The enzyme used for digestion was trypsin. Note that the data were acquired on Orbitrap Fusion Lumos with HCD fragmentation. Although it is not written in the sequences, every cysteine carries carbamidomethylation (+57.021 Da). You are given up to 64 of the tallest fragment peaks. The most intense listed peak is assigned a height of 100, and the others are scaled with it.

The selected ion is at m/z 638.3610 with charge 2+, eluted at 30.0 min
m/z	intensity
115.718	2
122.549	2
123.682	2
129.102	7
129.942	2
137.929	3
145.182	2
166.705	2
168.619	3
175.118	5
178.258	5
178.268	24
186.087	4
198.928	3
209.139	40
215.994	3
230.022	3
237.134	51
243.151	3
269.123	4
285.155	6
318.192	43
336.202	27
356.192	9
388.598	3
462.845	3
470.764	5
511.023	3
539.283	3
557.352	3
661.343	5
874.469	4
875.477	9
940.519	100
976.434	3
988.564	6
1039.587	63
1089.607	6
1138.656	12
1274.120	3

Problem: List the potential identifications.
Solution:
#1 HVVPNEVVVQR (99%)

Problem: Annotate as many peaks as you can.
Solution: 175.118 = y1, 940.519 = y8, 470.764 = y8++, 1039.587 = y9, 1138.656 = y10, 237.134 = b2, 336.202 = b3, 874.469 = b8, 318.192 = b3-H2O, 209.139 = a2, 539.283 = int PNEVV

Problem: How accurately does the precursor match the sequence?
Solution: That is an error of -1.6 ppm, since the calculated m/z is 638.3620.